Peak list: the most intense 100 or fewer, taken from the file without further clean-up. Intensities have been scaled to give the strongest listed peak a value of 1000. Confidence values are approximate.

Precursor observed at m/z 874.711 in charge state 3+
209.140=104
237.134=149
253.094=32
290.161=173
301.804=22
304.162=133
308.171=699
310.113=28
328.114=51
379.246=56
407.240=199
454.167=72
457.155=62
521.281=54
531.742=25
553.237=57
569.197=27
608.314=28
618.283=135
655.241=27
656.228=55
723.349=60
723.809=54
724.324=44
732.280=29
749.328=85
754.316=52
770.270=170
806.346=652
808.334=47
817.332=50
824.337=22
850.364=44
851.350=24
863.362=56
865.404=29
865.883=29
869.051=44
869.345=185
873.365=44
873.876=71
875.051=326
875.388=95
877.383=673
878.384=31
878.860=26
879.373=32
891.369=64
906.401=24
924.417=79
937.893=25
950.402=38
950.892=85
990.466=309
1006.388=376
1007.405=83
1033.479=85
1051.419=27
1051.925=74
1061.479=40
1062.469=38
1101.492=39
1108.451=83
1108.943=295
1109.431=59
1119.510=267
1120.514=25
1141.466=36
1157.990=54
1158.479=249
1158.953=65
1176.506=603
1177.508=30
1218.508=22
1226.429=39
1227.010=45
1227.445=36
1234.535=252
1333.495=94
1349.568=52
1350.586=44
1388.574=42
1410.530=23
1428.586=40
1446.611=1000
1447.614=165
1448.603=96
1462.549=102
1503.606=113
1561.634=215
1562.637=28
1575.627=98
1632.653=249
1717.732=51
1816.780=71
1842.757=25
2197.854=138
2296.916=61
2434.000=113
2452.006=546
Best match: AVHVNSN(deam)GSGHDPDDELAGMNAEER
Est. probability: 95%
Elemental formula: C104H160N34O44S
Explained intensity: 71%
Bonds covered: 19 of 24
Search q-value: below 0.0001
Protein match: Glc8 protein (SMACR_07952, A0A8S8ZSQ0)
Position in protein: 233-257
Organism: Sordaria macrospora
Order taken from the database: A1-V2, S9-G10, N21-E23, E24-R25
Explained peaks:
209.140	int(VH-CO)
237.134	int(VH)
253.094	int(HD)
290.161	b3-H2O
304.162	y2
308.171	b3
310.113	int(GHD)
328.114	int(DPD)
379.246	a4
407.240	b4
457.155	int(PDDE)
521.281	b5
608.314	b6
618.283	y5
723.349	b7
723.809	y13 2+
749.328	y6
806.346	y7
850.364	b9-NH3
877.383	y8
878.384	y8 M+1
906.401	b10-H2O
924.417	b10
950.402	y18 2+
990.466	y9
1033.479	a11
1051.419	y20 2+
1061.479	b11
1101.492	y10-H2O
1108.451	y21 2+
1119.510	y10
1120.514	y10 M+1
1157.990	y22 2+
1158.479	b12-H2O
1176.506	b12
1177.508	b12 M+1
1234.535	y11
1349.568	y12
1388.574	b14
1428.586	y13-H2O
1446.611	y13
1447.614	y13 M+1
1503.606	b15
1561.634	y14
1562.637	y14 M+1
1632.653	b16
1816.780	b18
1842.757	y17
2197.854	y21-H2O
2296.916	y22-H2O
2434.000	y23-H2O
2452.006	y23

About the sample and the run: Taxonomy: Sordaria macrospora. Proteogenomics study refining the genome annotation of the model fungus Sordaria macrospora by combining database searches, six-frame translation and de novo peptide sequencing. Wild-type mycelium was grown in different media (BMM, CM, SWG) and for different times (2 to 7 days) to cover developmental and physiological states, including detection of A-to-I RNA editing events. The proteins were cleaved with trypsin.